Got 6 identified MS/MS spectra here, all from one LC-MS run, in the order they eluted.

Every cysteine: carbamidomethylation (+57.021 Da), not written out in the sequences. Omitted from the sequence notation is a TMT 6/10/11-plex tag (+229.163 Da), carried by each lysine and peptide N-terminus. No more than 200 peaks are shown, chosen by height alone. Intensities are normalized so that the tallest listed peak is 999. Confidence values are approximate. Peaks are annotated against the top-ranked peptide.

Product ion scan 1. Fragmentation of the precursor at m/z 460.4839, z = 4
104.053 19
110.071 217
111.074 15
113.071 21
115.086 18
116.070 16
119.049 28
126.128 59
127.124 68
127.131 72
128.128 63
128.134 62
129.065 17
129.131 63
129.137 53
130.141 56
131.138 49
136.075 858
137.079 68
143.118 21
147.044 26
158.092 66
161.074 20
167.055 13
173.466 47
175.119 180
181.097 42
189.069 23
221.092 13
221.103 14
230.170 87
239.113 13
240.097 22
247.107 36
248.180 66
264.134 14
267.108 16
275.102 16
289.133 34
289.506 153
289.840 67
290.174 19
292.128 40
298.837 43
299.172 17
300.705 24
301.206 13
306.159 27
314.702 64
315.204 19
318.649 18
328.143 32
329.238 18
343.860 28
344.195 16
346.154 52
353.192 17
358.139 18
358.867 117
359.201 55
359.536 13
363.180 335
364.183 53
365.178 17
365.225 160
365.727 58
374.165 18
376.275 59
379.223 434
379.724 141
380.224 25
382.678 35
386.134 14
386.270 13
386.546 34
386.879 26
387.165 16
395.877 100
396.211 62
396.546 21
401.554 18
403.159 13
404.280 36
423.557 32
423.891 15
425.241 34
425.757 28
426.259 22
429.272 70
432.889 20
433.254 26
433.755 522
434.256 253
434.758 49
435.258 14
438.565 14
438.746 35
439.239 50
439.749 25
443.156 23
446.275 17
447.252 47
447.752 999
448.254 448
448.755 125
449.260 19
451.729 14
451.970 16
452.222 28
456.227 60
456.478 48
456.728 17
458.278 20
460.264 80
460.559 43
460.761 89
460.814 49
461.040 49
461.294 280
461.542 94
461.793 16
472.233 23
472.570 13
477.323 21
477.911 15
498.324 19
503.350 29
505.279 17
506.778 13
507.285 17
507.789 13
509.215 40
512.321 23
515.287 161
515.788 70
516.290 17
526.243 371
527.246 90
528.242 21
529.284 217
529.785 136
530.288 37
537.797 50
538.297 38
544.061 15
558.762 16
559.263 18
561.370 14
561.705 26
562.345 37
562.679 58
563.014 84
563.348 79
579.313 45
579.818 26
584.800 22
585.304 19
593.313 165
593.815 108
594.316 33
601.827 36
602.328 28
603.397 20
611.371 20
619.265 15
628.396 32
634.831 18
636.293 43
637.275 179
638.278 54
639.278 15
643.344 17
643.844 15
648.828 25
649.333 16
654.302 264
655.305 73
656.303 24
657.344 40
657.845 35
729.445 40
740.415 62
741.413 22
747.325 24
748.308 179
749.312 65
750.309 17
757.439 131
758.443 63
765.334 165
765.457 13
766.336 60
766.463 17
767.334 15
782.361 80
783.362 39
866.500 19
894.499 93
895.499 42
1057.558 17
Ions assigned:
- 104.053: imm(M)
- 110.071: imm(H)
- 111.074: imm(H) iso1
- 126.128: reporter ion
- 127.124: reporter ion
- 127.131: reporter ion
- 128.128: reporter ion
- 128.134: reporter ion
- 129.131: reporter ion
- 129.137: reporter ion
- 130.141: reporter ion
- 131.138: reporter ion
- 136.075: imm(Y)
- 137.079: imm(Y) iso1
- 158.092: y1-NH3
- 161.074: int(GM-CO)
- 175.119: y1
- 189.069: int(GM)
- 221.092: int(YG)
- 230.170: whole tag
- 239.113: int(EH-CO)
- 264.134: int(YQ-CO)
- 267.108: int(EH)
- 289.133: y2-NH3
- 292.128: int(YQ)
- 298.837: b5+++
- 299.172: b5+++ iso1
- 306.159: y2
- 314.702: b3++
- 315.204: b3++ iso1
- 346.154: y3-NH3
- 353.192: b6+++
- 363.180: y3
- 364.183: y3 iso1
- 379.223: b4++
- 379.724: b4++ iso1
- 380.224: b4++ iso2
- 386.270: b1
- 395.877: b7+++
- 396.211: b7+++ iso1
- 396.546: b7+++ iso2
- 438.565: b8+++
- 438.746: b5-H2O++
- 439.239: b5-NH3++
- 447.752: b5++
- 448.254: b5++ iso1
- 448.755: b5++ iso2
- 449.260: b5++ iso3
- 456.227: precursor-NH3++++
- 456.478: precursor-NH3++++ iso1
- 456.728: precursor-NH3++++ iso2
- 509.215: y4-NH3
- 526.243: y4
- 527.246: y4 iso1
- 529.284: b6++
- 529.785: b6++ iso1
- 530.288: b6++ iso2
- 584.800: b7-NH3++
- 585.304: b7-NH3++ iso1
- 593.313: b7++
- 593.815: b7++ iso1
- 594.316: b7++ iso2
- 611.371: b3-NH3
- 628.396: b3
- 637.275: y5-NH3
- 638.278: y5-NH3 iso1
- 639.278: y5-NH3 iso2
- 648.828: b8-NH3++
- 649.333: b8-NH3++ iso1
- 654.302: y5
- 655.305: y5 iso1
- 656.303: y5 iso2
- 657.344: b8++
- 657.845: b8++ iso1
- 729.445: a4
- 740.415: b4-NH3
- 741.413: b4-NH3 iso1
- 757.439: b4
- 758.443: b4 iso1
- 765.334: y6-NH3
- 766.336: y6-NH3 iso1
- 767.334: y6-NH3 iso2
- 782.361: y6
- 783.362: y6 iso1
- 866.500: a5
- 894.499: b5
- 895.499: b5 iso1
- 1057.558: b6
Assignment: RLEEHYQQYGMR - 0.99

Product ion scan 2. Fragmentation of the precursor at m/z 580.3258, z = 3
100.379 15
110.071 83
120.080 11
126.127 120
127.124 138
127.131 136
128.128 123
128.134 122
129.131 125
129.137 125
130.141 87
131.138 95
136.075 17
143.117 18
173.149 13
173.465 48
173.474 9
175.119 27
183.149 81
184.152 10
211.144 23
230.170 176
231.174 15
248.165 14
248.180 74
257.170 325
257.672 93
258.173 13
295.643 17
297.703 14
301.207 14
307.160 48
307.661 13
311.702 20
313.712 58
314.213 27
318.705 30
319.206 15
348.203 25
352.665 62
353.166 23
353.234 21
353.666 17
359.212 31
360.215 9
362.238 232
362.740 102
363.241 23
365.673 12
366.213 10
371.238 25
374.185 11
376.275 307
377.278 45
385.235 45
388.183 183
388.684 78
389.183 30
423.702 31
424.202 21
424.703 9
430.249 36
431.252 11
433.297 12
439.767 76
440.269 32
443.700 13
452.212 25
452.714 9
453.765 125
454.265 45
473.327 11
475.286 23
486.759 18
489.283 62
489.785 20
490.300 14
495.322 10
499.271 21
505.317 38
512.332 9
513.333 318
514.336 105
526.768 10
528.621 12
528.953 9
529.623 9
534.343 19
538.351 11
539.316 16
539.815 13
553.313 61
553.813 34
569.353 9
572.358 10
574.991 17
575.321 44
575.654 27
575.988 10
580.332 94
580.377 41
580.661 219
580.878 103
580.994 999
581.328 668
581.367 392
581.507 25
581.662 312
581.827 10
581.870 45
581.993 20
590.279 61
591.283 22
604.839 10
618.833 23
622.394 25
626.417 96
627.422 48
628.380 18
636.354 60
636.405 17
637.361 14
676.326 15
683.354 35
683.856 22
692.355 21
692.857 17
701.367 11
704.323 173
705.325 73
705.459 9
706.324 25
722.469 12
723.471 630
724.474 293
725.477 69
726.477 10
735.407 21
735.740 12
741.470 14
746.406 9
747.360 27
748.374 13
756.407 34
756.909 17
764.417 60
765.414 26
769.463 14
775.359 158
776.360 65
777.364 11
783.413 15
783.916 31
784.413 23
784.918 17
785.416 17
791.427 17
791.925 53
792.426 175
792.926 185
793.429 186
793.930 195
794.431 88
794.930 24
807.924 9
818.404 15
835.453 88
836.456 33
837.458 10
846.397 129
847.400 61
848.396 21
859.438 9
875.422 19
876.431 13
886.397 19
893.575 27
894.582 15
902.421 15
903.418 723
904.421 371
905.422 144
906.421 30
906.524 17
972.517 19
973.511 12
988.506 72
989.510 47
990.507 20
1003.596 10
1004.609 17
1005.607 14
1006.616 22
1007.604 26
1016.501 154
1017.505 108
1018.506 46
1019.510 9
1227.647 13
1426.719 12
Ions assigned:
- 110.071: imm(H)
- 126.127: reporter ion
- 127.124: reporter ion
- 127.131: reporter ion
- 128.128: reporter ion
- 128.134: reporter ion
- 129.131: reporter ion
- 129.137: reporter ion
- 130.141: reporter ion
- 131.138: reporter ion
- 183.149: int(IP-CO)
- 184.152: int(IP-CO) iso1
- 211.144: int(IP)
- 230.170: whole tag
- 231.174: whole tag iso1
- 257.170: y2++
- 257.672: y2++ iso1
- 258.173: y2++ iso2
- 313.712: y3++
- 314.213: y3++ iso1
- 348.203: int(PLH)
- 359.212: b1
- 360.215: b1 iso1
- 362.238: y4++
- 362.740: y4++ iso1
- 363.241: y4++ iso2
- 376.275: y1
- 377.278: y1 iso1
- 430.249: b2
- 431.252: b2 iso1
- 495.322: y2-H2O
- 513.333: y2
- 514.336: y2 iso1
- 590.279: b3
- 591.283: b3 iso1
- 626.417: y3
- 627.422: y3 iso1
- 676.326: a4
- 704.323: b4
- 705.325: b4 iso1
- 705.459: y4-H2O
- 706.324: b4 iso2
- 723.471: y4
- 724.474: y4 iso1
- 725.477: y4 iso2
- 726.477: y4 iso3
- 747.360: a5
- 775.359: b5
- 776.360: b5 iso1
- 777.364: b5 iso2
- 818.404: a6
- 846.397: b6
- 847.400: b6 iso1
- 848.396: b6 iso2
- 875.422: a7
- 876.431: a7 iso1
- 886.397: b7-NH3
- 893.575: y6
- 894.582: y6 iso1
- 903.418: b7
- 904.421: b7 iso1
- 905.422: b7 iso2
- 906.421: b7 iso3
- 988.506: a8
- 989.510: a8 iso1
- 990.507: a8 iso2
- 1016.501: b8
- 1017.505: b8 iso1
- 1018.506: b8 iso2
- 1019.510: b8 iso3
Assignment: EACNAAGIPLHK - 0.99

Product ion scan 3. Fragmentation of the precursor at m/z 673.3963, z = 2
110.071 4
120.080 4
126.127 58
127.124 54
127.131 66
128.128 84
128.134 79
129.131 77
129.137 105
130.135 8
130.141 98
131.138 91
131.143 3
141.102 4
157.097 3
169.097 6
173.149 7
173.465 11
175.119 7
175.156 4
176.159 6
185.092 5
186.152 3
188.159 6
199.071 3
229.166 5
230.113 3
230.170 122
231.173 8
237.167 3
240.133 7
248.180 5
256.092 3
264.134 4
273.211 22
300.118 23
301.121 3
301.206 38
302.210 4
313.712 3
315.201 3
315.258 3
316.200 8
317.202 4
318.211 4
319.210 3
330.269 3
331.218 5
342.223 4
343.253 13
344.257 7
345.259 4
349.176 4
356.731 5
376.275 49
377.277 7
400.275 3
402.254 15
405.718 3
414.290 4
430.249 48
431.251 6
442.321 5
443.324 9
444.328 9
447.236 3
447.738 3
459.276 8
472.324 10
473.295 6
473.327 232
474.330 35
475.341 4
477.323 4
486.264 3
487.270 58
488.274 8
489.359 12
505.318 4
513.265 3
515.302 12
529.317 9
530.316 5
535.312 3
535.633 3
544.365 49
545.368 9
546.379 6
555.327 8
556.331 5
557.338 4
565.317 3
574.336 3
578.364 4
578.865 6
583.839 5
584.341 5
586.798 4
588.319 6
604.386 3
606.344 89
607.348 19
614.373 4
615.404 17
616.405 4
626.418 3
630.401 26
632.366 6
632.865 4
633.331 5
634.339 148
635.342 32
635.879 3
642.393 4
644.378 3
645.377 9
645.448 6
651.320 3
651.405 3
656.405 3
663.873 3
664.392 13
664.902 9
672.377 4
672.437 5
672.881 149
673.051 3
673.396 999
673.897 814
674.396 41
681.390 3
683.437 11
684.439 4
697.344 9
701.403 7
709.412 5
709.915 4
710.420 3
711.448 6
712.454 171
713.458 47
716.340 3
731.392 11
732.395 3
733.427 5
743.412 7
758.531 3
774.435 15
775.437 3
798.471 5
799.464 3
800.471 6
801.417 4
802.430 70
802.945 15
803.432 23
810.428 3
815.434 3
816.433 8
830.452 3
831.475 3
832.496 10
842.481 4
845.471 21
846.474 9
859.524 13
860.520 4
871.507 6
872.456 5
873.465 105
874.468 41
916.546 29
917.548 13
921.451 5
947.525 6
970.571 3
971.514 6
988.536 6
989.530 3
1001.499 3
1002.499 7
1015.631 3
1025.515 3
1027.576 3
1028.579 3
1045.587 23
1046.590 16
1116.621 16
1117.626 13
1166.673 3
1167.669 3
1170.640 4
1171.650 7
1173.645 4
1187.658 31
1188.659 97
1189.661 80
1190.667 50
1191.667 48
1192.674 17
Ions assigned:
- 120.080: imm(F)
- 126.127: reporter ion
- 127.124: reporter ion
- 127.131: reporter ion
- 128.128: reporter ion
- 128.134: reporter ion
- 129.131: reporter ion
- 129.137: reporter ion
- 130.135: reporter ion
- 130.141: reporter ion
- 131.138: reporter ion
- 131.143: reporter ion
- 141.102: int(PA-CO)
- 169.097: int(PA)
- 230.170: whole tag
- 231.173: whole tag iso1
- 240.133: int(PAA)
- 273.211: a1
- 301.206: b1
- 302.210: b1 iso1
- 356.731: y5++
- 376.275: y1
- 377.277: y1 iso1
- 402.254: a2
- 430.249: b2
- 431.251: b2 iso1
- 459.276: a3
- 473.327: y2
- 474.330: y2 iso1
- 487.270: b3
- 488.274: b3 iso1
- 544.365: y3
- 545.368: y3 iso1
- 606.344: a4
- 607.348: a4 iso1
- 615.404: y4
- 616.405: y4 iso1
- 634.339: b4
- 635.342: b4 iso1
- 664.392: precursor-H2O++
- 673.396: precursor++
- 673.897: precursor++ iso1
- 674.396: precursor++ iso2
- 712.454: y5
- 713.458: y5 iso1
- 731.392: b5
- 732.395: b5 iso1
- 774.435: a6
- 775.437: a6 iso1
- 802.430: b6
- 803.432: b6 iso1
- 845.471: a7
- 846.474: a7 iso1
- 859.524: y6
- 860.520: y6 iso1
- 873.465: b7
- 874.468: b7 iso1
- 916.546: y7
- 917.548: y7 iso1
- 1027.576: y8-H2O
- 1028.579: y8-H2O iso1
- 1045.587: y8
- 1046.590: y8 iso1
Assignment: AEGFPAAPK - 0.99

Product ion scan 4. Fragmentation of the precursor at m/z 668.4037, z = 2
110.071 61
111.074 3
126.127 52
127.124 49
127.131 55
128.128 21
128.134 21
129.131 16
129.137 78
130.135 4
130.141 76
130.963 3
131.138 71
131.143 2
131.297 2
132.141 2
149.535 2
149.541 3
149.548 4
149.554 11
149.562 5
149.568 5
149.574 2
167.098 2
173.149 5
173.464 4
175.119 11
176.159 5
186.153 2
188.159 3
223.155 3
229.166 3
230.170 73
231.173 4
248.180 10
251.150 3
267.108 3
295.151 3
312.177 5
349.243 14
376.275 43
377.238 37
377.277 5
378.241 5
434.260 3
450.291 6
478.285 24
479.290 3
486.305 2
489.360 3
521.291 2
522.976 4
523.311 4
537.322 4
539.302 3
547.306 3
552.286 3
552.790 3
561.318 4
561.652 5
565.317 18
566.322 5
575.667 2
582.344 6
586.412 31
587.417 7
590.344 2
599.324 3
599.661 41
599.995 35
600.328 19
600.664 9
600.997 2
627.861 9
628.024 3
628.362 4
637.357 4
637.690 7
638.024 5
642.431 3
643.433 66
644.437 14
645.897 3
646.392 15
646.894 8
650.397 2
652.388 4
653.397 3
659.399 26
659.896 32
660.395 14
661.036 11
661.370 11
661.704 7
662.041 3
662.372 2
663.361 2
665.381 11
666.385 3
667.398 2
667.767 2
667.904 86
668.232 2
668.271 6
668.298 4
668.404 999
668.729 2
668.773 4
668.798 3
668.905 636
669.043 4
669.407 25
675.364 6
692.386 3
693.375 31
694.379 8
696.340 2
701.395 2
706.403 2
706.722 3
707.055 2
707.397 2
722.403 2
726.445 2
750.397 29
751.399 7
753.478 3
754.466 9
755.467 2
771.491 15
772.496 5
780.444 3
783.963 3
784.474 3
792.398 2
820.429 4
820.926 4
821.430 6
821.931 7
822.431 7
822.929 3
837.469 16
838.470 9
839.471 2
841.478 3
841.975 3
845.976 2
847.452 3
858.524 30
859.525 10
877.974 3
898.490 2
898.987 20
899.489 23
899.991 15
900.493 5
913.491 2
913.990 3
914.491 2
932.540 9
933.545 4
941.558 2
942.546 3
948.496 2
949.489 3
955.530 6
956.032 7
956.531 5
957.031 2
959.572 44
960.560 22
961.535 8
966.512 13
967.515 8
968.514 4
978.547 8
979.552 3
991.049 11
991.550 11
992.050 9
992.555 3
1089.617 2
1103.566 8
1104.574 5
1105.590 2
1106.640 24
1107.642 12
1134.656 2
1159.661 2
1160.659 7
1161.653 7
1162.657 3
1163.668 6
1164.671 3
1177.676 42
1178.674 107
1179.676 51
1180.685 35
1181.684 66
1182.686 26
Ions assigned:
- 126.127: reporter ion
- 127.124: reporter ion
- 127.131: reporter ion
- 128.128: reporter ion
- 128.134: reporter ion
- 129.131: reporter ion
- 129.137: reporter ion
- 130.135: reporter ion
- 130.141: reporter ion
- 131.138: reporter ion
- 131.143: reporter ion
- 132.141: reporter ion iso1
- 230.170: whole tag
- 231.173: whole tag iso1
- 349.243: a1
- 376.275: y1
- 377.238: b1
- 377.277: y1 iso1
- 378.241: b1 iso1
- 450.291: a2
- 478.285: b2
- 479.290: b2 iso1
- 489.360: y2
- 537.322: a3
- 547.306: b3-H2O
- 565.317: b3
- 566.322: b3 iso1
- 586.412: y3
- 587.417: y3 iso1
- 643.433: y4
- 644.437: y4 iso1
- 659.399: precursor-H2O++
- 659.896: precursor-NH3++
- 660.395: precursor-NH3++ iso1
- 665.381: a4
- 666.385: a4 iso1
- 668.404: precursor++
- 675.364: b4-H2O
- 693.375: b4
- 694.379: b4 iso1
- 722.403: a5
- 750.397: b5
- 751.399: b5 iso1
- 754.466: y5-NH3
- 755.467: y5-NH3 iso1
- 771.491: y5
- 772.496: y5 iso1
- 847.452: b6
- 858.524: y6
- 859.525: y6 iso1
- 941.558: y7-H2O
- 942.546: y7-NH3
- 959.572: y7
Assignment: FTSQGPLK - 0.99

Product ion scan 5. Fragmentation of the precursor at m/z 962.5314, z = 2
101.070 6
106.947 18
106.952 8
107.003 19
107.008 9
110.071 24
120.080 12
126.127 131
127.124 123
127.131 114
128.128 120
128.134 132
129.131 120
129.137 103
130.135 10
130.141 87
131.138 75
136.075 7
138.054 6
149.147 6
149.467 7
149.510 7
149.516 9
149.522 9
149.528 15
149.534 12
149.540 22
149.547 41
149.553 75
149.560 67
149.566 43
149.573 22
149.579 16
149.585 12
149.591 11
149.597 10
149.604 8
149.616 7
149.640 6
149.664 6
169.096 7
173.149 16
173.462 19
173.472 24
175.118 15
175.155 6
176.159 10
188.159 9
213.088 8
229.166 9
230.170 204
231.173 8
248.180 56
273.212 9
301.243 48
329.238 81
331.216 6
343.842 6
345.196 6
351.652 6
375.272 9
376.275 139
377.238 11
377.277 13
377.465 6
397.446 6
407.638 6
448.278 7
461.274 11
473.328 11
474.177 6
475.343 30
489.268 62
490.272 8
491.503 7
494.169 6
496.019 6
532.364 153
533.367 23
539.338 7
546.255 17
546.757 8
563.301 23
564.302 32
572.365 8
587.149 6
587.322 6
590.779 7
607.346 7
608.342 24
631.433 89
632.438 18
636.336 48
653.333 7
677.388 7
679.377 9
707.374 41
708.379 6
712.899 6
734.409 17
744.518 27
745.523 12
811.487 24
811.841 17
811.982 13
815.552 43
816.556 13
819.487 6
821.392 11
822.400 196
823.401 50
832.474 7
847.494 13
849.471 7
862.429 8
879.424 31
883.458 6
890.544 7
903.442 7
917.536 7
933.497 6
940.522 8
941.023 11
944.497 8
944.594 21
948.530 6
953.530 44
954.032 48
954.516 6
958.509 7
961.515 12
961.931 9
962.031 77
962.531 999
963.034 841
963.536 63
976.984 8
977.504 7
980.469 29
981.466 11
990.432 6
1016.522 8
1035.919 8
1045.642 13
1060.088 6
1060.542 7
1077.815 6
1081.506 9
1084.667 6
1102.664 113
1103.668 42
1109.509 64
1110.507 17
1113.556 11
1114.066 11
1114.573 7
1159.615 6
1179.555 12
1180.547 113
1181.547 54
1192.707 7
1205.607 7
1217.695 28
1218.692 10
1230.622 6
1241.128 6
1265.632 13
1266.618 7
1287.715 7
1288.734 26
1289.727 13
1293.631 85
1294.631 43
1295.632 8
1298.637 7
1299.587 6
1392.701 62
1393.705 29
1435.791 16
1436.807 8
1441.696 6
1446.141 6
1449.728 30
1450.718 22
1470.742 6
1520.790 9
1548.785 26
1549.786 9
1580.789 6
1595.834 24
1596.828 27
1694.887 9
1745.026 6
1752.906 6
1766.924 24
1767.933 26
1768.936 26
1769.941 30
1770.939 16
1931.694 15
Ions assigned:
- 120.080: imm(F)
- 126.127: reporter ion
- 127.124: reporter ion
- 127.131: reporter ion
- 128.128: reporter ion
- 128.134: reporter ion
- 129.131: reporter ion
- 129.137: reporter ion
- 130.135: reporter ion
- 130.141: reporter ion
- 131.138: reporter ion
- 230.170: whole tag
- 231.173: whole tag iso1
- 301.243: a1
- 329.238: b1
- 376.275: y1
- 377.277: y1 iso1
- 461.274: a2
- 475.343: y2
- 489.268: b2
- 490.272: b2 iso1
- 494.169: int(CFAD)
- 532.364: y3
- 533.367: y3 iso1
- 608.342: a3
- 631.433: y4
- 632.438: y4 iso1
- 636.336: b3
- 679.377: a4
- 707.374: b4
- 708.379: b4 iso1
- 744.518: y5
- 745.523: y5 iso1
- 815.552: y6
- 816.556: y6 iso1
- 822.400: b5
- 823.401: b5 iso1
- 879.424: b6
- 944.594: y7
- 953.530: precursor-H2O++
- 954.032: precursor-H2O++ iso1
- 962.531: precursor++
- 963.034: precursor++ iso1
- 963.536: precursor++ iso2
- 980.469: b7
- 981.466: b7 iso1
- 1045.642: y8
- 1102.664: y9
- 1103.668: y9 iso1
- 1109.509: b8
- 1110.507: b8 iso1
- 1180.547: b9
- 1181.547: b9 iso1
- 1217.695: y10
- 1218.692: y10 iso1
- 1265.632: a10
- 1288.734: y11
- 1289.727: y11 iso1
- 1293.631: b10
- 1294.631: b10 iso1
- 1295.632: b10 iso2
- 1392.701: b11
- 1393.705: b11 iso1
- 1435.791: y12
- 1449.728: b12
- 1520.790: a13
- 1548.785: b13
- 1549.786: b13 iso1
- 1595.834: y13
- 1596.828: y13 iso1
Assignment: VCFADGTEAIVGVK - 0.99

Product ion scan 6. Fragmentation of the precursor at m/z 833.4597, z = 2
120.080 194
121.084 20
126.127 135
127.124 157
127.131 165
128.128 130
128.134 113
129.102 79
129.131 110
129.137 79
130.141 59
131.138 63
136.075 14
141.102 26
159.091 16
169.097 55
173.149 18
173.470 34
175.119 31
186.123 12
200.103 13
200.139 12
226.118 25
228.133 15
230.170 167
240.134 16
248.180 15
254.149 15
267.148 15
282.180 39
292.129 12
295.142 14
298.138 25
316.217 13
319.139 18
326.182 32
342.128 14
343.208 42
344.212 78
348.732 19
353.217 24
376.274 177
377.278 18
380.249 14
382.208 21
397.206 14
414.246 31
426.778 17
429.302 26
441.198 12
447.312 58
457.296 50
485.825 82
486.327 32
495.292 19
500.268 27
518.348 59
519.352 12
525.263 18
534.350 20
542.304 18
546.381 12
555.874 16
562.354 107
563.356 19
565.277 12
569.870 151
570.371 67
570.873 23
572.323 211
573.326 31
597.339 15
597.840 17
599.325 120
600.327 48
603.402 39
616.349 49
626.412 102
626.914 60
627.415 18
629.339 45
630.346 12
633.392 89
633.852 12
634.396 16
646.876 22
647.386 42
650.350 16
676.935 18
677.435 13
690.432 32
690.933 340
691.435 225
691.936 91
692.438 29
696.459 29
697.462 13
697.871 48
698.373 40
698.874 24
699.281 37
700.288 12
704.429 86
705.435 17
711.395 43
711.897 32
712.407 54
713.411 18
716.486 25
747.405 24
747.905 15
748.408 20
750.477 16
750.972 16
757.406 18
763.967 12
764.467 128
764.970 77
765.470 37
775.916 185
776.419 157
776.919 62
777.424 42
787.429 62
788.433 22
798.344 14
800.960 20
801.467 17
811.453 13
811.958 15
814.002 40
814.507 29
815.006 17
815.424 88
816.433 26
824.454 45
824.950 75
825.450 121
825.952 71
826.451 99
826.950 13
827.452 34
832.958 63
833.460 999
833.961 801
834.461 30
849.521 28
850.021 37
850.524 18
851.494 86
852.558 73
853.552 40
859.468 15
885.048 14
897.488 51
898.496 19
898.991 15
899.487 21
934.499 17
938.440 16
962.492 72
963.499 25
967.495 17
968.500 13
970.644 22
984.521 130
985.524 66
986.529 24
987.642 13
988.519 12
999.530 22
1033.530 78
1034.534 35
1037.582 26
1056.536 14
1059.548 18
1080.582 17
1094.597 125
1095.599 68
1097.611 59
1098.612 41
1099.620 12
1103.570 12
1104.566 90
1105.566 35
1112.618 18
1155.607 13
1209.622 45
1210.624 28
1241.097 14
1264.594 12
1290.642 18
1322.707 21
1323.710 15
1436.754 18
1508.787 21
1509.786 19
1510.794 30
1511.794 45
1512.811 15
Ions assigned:
- 120.080: imm(F)
- 121.084: imm(F) iso1
- 126.127: reporter ion
- 127.124: reporter ion
- 127.131: reporter ion
- 128.128: reporter ion
- 128.134: reporter ion
- 129.131: reporter ion
- 129.137: reporter ion
- 130.141: reporter ion
- 131.138: reporter ion
- 159.091: imm(W)
- 230.170: whole tag
- 316.217: a1
- 344.212: b1
- 376.274: y1
- 377.278: y1 iso1
- 429.302: a2
- 457.296: b2
- 562.354: y2
- 563.356: y2 iso1
- 572.323: b3
- 573.326: b3 iso1
- 629.339: b4
- 630.346: b4 iso1
- 633.392: y3
- 634.396: y3 iso1
- 704.429: y4
- 705.435: y4 iso1
- 787.429: a5
- 788.433: a5 iso1
- 815.424: b5
- 816.433: b5 iso1
- 824.454: precursor-H2O++
- 824.950: precursor-NH3++
- 825.450: precursor-NH3++ iso1
- 825.952: precursor-NH3++ iso2
- 826.451: precursor-NH3++ iso3
- 833.460: precursor++
- 833.961: precursor++ iso1
- 834.461: precursor++ iso2
- 851.494: y5
- 934.499: a6
- 962.492: b6
- 963.499: b6 iso1
- 1033.530: b7
- 1034.534: b7 iso1
- 1037.582: y6
- 1094.597: y7
- 1095.599: y7 iso1
- 1104.566: b8
- 1105.566: b8 iso1
- 1209.622: y8
- 1210.624: y8 iso1
- 1290.642: b9
- 1322.707: y9
- 1323.710: y9 iso1
Assignment: NLDGWFAAWK - 0.99
Likely also present: ETGVPTNALTSNVASLLGGIK, 3+, precursor 834.15. Ions: y3 546.381, y4 603.402, b4 616.349, y5 716.486, y8 987.642, b8 999.530, b9 1112.618

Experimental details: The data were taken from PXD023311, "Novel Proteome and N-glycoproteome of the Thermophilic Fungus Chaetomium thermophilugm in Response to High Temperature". Sampled organism(s): Thermochaetoides thermophila. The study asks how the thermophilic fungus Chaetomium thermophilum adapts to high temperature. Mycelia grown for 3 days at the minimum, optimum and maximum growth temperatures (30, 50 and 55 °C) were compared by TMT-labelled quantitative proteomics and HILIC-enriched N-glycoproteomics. Conditions of this sample: strain: CGMCC 3.17990; material: mycelium; medium: CCM medium; time: 3 days growth; temperature: 30, 50 and 55 °C mixed in one TMT set; fraction: 5. Digestion of the proteins employed trypsin. Instrument: Q Exactive Plus, HCD.